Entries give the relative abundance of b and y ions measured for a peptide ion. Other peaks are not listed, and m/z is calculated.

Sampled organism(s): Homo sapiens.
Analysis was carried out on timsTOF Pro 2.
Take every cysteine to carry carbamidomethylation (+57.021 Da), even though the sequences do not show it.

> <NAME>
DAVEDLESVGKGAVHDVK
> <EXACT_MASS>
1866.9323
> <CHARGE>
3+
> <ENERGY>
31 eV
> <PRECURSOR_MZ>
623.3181
m/z (Th)	rel. int.	ion
246.181	0.542	y2
455.759	0.569	y9 2+
498.267	0.255	y4
505.293	1.000	y10 2+
613.330	0.647	y12 2+
725.394	0.190	y7
727.386	0.386	y14 2+
754.373	0.307	b15 2+
791.907	0.425	y15 2+
811.886	0.373	b16 2+
841.441	0.444	y16 2+
876.960	0.412	y17 2+
910.510	0.268	y9
1096.611	0.307	y11
1225.654	0.307	y12

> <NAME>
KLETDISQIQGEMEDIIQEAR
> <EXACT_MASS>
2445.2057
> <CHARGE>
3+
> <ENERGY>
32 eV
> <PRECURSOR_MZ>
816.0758
m/z (Th)	rel. int.	ion
246.156	0.659	y2
375.199	0.675	y3
503.257	0.618	y4
514.785	0.504	b9 2+
552.771	0.089	y9 2+
578.814	0.935	b10 2+
587.304	0.390	b5
607.325	0.854	b11 2+
616.341	0.902	y5
617.293	0.504	y10 2+
645.803	0.553	y11 2+
671.846	0.708	b12 2+
700.388	0.431	b6
709.833	0.984	y12 2+
729.425	0.740	y6
737.366	0.480	b13 2+
766.375	0.333	y13 2+
787.420	0.398	b7
801.888	0.732	b14 2+
830.404	0.350	y14 2+
844.452	0.724	y7
859.401	0.870	b15 2+
873.920	0.691	y15 2+
915.478	0.496	b8
915.943	0.406	b16 2+
930.462	1.000	y16 2+
972.485	0.398	b17 2+
973.495	0.390	y8
987.975	0.496	y17 2+
1028.562	0.431	b9
1036.514	0.406	b18 2+
1101.036	0.333	b19 2+
1103.021	0.439	y19 2+
1104.535	0.805	y9
1136.554	0.471	b20 2+
1156.621	0.602	b10
1213.642	0.350	b11
1233.578	0.252	y10
1290.599	0.423	y11
1342.685	0.471	b12
1418.658	0.219	y12
1473.725	0.268	b13
1531.742	0.089	y13

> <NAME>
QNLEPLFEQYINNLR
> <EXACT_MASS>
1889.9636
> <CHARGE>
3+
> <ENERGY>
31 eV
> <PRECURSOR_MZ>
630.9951
m/z (Th)	rel. int.	ion
243.109	0.491	b2
402.246	0.580	y3
485.235	0.304	b4
516.289	0.636	y4
582.288	0.565	b5
629.373	1.000	y5
695.372	0.182	b6
703.875	0.724	y11 2+
792.436	0.458	y6
842.441	0.318	b7
920.495	0.369	y7
971.483	0.178	b8
1049.537	0.547	y8
1099.542	0.509	b9
1196.606	0.135	y9

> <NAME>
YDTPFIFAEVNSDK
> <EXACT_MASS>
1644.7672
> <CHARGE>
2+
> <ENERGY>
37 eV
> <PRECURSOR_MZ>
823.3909
m/z (Th)	rel. int.	ion
463.215	0.523	y4
562.283	0.899	y5
624.266	0.734	b5
691.326	0.661	y6
737.350	0.413	b6
762.363	0.578	y7
884.419	1.000	b7
909.431	0.789	y8
1022.515	0.468	y9
1169.584	0.587	y10
1266.636	0.605	y11